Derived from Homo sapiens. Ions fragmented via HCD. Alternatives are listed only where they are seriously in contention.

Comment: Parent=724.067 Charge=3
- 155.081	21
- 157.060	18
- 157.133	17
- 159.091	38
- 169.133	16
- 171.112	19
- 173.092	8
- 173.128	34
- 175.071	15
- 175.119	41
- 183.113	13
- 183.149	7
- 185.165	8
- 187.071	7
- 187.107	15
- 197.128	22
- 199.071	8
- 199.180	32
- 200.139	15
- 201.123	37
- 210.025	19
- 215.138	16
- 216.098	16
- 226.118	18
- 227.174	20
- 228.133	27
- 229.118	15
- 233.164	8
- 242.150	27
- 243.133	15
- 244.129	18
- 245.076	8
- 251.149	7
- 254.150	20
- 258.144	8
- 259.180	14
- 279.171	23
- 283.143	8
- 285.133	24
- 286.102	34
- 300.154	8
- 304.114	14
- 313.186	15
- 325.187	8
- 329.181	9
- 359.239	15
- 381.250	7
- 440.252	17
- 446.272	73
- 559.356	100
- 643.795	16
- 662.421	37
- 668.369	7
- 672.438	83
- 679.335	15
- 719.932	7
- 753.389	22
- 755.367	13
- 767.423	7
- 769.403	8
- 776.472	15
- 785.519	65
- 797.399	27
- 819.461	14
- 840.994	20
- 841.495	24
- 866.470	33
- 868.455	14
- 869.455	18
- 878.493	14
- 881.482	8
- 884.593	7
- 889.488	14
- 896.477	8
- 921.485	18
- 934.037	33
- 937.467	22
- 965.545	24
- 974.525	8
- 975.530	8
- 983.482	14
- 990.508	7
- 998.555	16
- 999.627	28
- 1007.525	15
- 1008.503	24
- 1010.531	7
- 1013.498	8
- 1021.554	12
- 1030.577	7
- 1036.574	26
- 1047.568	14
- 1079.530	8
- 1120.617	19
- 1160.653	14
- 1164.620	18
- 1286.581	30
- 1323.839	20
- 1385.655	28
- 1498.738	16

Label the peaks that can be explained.
175.119 y_1 +R | 359.239 y_3 +AL | 446.272 y_4 +S | 559.356 y_5 +L | 672.438 y_6 +I | 785.519 y_7 +L | 884.593 y_8 +V | 999.627 y_9 +D | 1323.839 y_12 +PVK | 662.421 y_12^2 | 719.932 y_13^2 +D | 776.472 y_14^2 +L | 840.994 y_15^2 +E | 934.037 y_16^2 +W | 175.071 b_2 +SS | 304.114 b_3 +E | 1286.581 b_11 | 643.795 b_11^2 | 1385.655 b_12 +V | 1498.738 b_13 +L | 157.060 b_2-H2O | 286.102 b_3-H2O | 797.399 b_14-H2O^2 | 169.133 int(PV-CO) | 173.128 int(LS-CO) | 183.113 int(LS-H2O) | 197.128 int(PV) | 199.180 int(LI-CO) | 201.123 int(LS) | 215.138 int(EL-CO) | 227.174 int(LI) | 229.118 int(LD) | 243.133 int(EL) | 244.129 int(KD) | 440.252 int(DPVK) | 159.091 Imm-W | 841.495 y_15^2 M+1

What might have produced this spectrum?
SSEWELDPVKDVLILSALR, 90%

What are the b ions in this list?
b2, b3, b11, b12 and b13.

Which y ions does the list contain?
y1, y3, y4, y5, y6, y7, y8, y9, y12, y13, y14, y15 and y16.

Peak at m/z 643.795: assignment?
Ion: b_11^2. m/z: 643.795. Corresponds to the first 11 residues (SSEWELDPVKD), charge 2+.

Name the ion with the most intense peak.
The peak at m/z 559.356 is assigned to y_5, which represents the last 5 residues (LSALR), charge 1+.